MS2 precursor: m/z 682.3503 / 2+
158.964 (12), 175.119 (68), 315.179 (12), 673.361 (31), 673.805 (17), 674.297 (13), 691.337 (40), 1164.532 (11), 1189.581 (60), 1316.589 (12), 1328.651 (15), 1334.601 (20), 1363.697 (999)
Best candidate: LAGLAQDQVGVDR, carrying a sodium ion in place of a proton (+21.982 Da) at an undetermined site - very low, 35%; other - moderate, 65%
Observed mass: 1362.686 Da
Fragment annotation:
158.964 12 unknown
175.119 68 y1
315.179 12 unknown
673.361 31 y6
673.805 17 unknown
674.297 13 unknown
691.337 40 b7
1164.532 11 unknown
1189.581 60 b12
1316.589 12 unknown
1328.651 15 unknown
1334.601 20 unknown
1363.697 999 p

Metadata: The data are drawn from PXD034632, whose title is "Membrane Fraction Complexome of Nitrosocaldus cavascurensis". The sample analysed here came from Candidatus Nitrosocaldus cavascurensis. Conditions of this sample: material: cell membrane fraction; medium: freshwater medium with 1 mM ammonium chloride and 1 mM pyruvate; setting: bioreactor batch culture at 68 °C, pH 7.0; extract: n-dodecyl-beta-D-maltoside solubilized membrane proteins, blue-native PAGE gel bands. Digest: trypsin. The mass spectrometer used for acquisition was Q Exactive HF. The software merged each recognised isotope cluster into one peak at charge 1.